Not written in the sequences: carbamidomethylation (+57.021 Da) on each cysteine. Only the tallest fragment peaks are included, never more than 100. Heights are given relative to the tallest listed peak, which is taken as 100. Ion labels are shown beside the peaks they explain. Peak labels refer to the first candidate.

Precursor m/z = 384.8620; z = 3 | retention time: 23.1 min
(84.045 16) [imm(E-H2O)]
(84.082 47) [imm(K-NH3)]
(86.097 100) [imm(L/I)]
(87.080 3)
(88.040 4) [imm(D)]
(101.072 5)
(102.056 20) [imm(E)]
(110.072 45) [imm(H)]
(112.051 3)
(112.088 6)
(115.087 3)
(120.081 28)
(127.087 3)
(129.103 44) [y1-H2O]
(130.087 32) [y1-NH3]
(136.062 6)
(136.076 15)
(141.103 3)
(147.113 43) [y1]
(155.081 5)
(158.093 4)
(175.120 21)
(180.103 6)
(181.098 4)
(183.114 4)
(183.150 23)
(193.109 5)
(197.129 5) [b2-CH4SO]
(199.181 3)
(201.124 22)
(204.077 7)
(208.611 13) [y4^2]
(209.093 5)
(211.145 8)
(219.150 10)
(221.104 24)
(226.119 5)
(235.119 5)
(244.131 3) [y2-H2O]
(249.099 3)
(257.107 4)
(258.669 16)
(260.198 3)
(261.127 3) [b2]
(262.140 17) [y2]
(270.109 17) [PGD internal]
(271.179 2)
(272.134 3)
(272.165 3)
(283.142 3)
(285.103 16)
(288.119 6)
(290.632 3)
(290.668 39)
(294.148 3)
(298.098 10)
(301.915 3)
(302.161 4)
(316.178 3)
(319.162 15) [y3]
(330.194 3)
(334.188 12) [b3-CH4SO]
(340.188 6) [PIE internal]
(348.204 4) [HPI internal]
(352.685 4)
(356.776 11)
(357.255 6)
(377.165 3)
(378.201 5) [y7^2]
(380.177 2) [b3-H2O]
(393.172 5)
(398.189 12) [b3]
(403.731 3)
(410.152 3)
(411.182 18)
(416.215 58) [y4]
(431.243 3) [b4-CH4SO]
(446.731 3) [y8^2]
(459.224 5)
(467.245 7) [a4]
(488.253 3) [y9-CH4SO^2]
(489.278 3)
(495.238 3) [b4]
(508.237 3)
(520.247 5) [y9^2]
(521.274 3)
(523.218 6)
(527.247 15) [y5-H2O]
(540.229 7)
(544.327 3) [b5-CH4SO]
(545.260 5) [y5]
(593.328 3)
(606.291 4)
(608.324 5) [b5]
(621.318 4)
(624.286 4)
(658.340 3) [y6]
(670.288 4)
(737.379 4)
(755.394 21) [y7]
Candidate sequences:
#1 LM[+15.9949]HPIEPGDK 0.99
Modifications: oxidation on M2; Monoisotopic mass: 1151.5645 Da; Intensity explained: 56%; Source protein: Differentially expressed in FDCP 6 homolog (DEF6, Q9H4E7); Position in protein: 550-559; Taxon: Homo sapiens

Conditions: The analysed material came from Homo sapiens. Recorded for this sample: time: 7 h; method: label-free. The proteins had been digested by trypsin. For these spectra the fragmentation method was HCD.